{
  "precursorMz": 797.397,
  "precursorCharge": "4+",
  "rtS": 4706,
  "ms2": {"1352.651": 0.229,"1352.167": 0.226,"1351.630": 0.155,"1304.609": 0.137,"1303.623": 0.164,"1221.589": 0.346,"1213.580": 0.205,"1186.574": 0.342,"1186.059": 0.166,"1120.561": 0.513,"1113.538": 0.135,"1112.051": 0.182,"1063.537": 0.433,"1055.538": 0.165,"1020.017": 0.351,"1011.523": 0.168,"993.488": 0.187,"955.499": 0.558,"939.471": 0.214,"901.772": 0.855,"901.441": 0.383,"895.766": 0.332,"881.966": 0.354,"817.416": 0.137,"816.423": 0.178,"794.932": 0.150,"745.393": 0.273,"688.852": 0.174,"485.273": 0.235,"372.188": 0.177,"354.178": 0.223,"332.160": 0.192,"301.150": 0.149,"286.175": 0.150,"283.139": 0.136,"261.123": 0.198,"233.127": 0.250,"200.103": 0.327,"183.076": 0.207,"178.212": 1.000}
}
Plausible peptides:
* AQTALPYAMNSEFSSVLAAQLK[+114.0429]HHSENK, probable
* AQTALPYAMNSEFSSVLAAQLKHHSENK[+114.0429], unlikely
Monoisotopic mass: 3185.5564 Da
Explained intensity: 70%
Bond coverage: 14 of 27
Protein match: Vesicle-associated membrane protein 7 (VAMP7, P51809)
Marked peaks (best match):
993.49: y7
688.85: y11^2
794.93: y13^2 +VL
881.97: y15^2 +SS
955.50: y16^2 +F
1020.02: y17^2 +E
1063.54: y18^2 +S
1120.56: y19^2 +N
1186.06: y20^2 +M
1221.59: y21^2 +A
1351.63: y23^2 +PY
901.44: y23^3
200.10: b2 +AQ
301.15: b3 +T
372.19: b4 +A
485.27: b5 +L
745.39: b7 +PY
816.42: b8 +A
1011.52: y17-NH3^2
1112.05: y19-NH3^2
183.08: b2-NH3
283.14: b3-H2O
354.18: b4-H2O
233.13: int PY-CO
261.12: int PY
286.18: int TAL
332.16: int PYA
901.77: y23^3 M+1

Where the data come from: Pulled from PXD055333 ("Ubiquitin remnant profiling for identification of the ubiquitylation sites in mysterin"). Sample origin: Homo sapiens. Sample conditions: strain: HEK293T; material: cells; genotype: mysterin RING finger and RZ finger mutant (H4014N/H4509A) overexpression; extract: K-ε-GG ubiquitin remnant peptide enrichment. The protease used was trypsin. Measured on Orbitrap Fusion Lumos (HCD).